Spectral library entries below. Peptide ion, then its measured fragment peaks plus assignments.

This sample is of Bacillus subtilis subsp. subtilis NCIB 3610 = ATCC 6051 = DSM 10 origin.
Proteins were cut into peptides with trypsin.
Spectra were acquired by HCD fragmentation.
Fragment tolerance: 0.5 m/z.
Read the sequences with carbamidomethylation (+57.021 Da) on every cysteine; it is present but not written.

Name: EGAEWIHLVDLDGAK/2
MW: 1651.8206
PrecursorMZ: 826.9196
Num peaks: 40
201.1 99 y2-NH3
214.1 188
218.3 97 y2
251.1 108
258.1 147 b3 or y3-NH3
275.2 402 y3
313.1 100
316.1 93
328.0 107
333.2 129
341.1 161
343.1 97
346.1 211
369.2 116 b4-H2O
386.9 136 b4
390.1 130 y4
459.2 175
476.3 98
487.2 999
488.2 649
503.2 147 y5
541.0 113 y10++
573.1 94 b5
618.2 142 y6
631.2 133
686.3 95 b6
693.2 107
717.2 179 y7
778.3 184
788.3 95
808.4 248
809.3 867
818.1 217 precursor-H2O++
830.6 207 y8
909.3 98
967.4 381 y9
968.4 100 y9 13C
996.5 428
1080.5 111 y10
1095.4 117
Conf.: 99%

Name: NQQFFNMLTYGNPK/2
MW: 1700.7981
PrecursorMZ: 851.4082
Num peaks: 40
215.1 331 a2
216.1 166
225.2 282 b2-H2O
226.1 368 b2-NH3 or y2-H2O
243.1 755 b2
244.1 631
260.1 197
262.1 217
267.1 173
277.1 331
278.1 256
304.1 254
332.2 218
354.4 478
355.6 177
358.1 203 y3
366.1 172
371.2 421 b3
372.2 999
373.2 830
390.2 185
391.1 229
415.1 306 y4
468.1 314
474.2 194
483.2 159
485.2 226
486.2 379
519.2 183 y9++
520.2 277
578.2 198 y5
605.3 235
633.2 215
679.5 346 y6
762.3 217 b6-NH3
833.4 171
887.3 164
923.4 187 y8
1037.5 177 y9
1184.4 242 y10
Conf.: 99%

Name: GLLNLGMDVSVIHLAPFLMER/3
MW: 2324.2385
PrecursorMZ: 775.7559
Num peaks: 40
211.2 58
223.2 65
228.1 358
239.2 96
240.1 59
251.2 82
284.2 162 b3
285.2 159
304.1 110 y2
341.2 63
353.2 160
381.1 156 b4-NH3
398.2 172 b4
399.3 69
466.2 94
483.3 75 a5
494.2 68 b5-NH3
511.2 86 b5
557.4 136 y9++
707.3 141 y12++
757.0 122
792.3 319 y6
793.4 196 y6 13C
814.1 108 y14++
863.4 303 y7
864.4 219
879.9 168 y15++
908.5 999 y16++
952.4 101
964.8 234 y17++
965.7 131
976.5 269 y8
977.5 184 y8 13C
1013.8 67
1022.1 310
1023.3 73
1078.3 59 y19++
1113.5 339 y9
1114.6 235 y9 13C
1115.6 83
Conf.: 99%

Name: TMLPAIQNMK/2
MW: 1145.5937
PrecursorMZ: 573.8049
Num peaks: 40
205.0 584 a2
213.1 56
215.1 63 b2-H2O
226.0 57
227.1 71
233.1 839 b2
234.0 108
244.2 82
245.2 69
254.1 60
272.1 86
282.2 75
310.1 57
346.1 126 b3
356.0 58
373.1 72
392.1 123 y3
401.3 577 y7++
409.2 64
410.2 69
428.4 57
457.8 146 y8++
461.0 63
483.1 65
487.2 58
503.0 109
520.1 115 y4
524.2 81
531.2 62
546.1 123
556.1 214
557.1 102
565.1 92
588.2 56
633.3 121 y5
643.3 57
704.3 180 y6
801.3 999 y7
802.4 275 y7 13C
914.4 162 y8
Conf.: 99%